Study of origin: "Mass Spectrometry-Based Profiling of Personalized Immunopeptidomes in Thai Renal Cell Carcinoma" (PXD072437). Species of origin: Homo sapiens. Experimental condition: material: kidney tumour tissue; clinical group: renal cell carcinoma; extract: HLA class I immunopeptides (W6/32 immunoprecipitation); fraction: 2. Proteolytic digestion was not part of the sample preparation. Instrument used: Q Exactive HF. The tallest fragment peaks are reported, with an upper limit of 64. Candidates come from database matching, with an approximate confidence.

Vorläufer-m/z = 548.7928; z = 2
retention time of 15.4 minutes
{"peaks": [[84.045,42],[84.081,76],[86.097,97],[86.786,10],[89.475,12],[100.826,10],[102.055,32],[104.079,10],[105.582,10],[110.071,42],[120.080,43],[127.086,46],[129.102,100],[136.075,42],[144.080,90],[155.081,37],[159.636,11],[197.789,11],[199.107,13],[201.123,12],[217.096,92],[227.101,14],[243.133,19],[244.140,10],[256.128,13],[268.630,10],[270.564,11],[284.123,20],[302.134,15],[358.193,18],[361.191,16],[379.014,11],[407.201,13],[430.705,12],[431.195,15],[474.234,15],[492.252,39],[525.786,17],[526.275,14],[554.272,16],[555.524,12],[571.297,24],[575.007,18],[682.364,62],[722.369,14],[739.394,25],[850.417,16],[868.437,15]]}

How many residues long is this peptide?
The peptide is 9 residues long.

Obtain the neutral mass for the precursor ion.
1095.571 Da, which is the difference m/z − 1.00728 multiplied by 2.

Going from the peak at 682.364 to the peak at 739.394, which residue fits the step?
Peak-to-peak difference 57.030; matches glycine (G), residue mass 57.021.

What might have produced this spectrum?
1. SRYFKGPEL, probability 95%

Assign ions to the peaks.
86.097 Imm-L/I
84.081 Imm-K-NH3
682.364 b5
120.080 Imm-F
136.075 Imm-Y
84.045 Imm-E-H2O
102.055 Imm-E
739.394 b6
284.123 internal GPE
243.133 y2-H2O
358.193 y3
554.272 b4
361.191 b6-H2O++
474.234 b8-H2O++
526.275 a4
722.369 b6-NH3
407.201 b3
244.140 b2
268.630 b4-H2O++

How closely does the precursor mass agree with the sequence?
The deviation from the calculated m/z of 548.7929 is -0.2 ppm.

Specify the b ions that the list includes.
b2, b3, b4, b5 and b6.

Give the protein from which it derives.
Casein kinase II subunit alpha (CSNK2A1, P68400), residues 194 to 202; number of other genes with the same peptide: 2.

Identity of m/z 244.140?
m/z 244.140 is assigned as b2, that is, the first 2 residues (SR), charge 1+.